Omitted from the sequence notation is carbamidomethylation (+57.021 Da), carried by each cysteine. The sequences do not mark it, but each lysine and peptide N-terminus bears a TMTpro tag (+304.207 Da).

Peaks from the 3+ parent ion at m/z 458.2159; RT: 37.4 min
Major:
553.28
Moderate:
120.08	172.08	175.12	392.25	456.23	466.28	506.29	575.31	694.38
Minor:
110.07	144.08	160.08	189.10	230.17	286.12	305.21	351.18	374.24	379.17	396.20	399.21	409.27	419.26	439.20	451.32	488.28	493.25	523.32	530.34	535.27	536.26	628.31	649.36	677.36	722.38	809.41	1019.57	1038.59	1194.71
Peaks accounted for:
110.07	imm(H)
120.08	imm(F)
175.12	y1
305.21	intact tag
379.17	PGSH internal
392.25	b1
399.21	y3
439.20	y4-NH3
456.23	y4
488.28	b2-H2O
506.29	b2
535.27	y5-H2O
536.26	y5-NH3
553.28	y5
575.31	b3-H3PO4
722.38	b4-H3PO4
Putative peptide: SNS[Phospho]FPGSHR, probability 0.99
PTMs: phosphorylation on S3
Matched intensity: 65%
Backbone bonds with an ion: 6 of 8
Protein match: Rho guanine nucleotide exchange factor 5 (Arhgef5, E9Q7D5)
Residues: 591-599
Taxon: Mus musculus
Observed mass: 1371.626 Da

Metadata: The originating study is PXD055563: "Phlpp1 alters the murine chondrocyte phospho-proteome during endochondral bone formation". The sample was obtained from Mus musculus. Conditions of this sample: material: chondrocytes; extract: phosphopeptide enriched (Fe-NTA); fraction: 03. The protease here was trypsin. Acquisition was done on Orbitrap Fusion Lumos.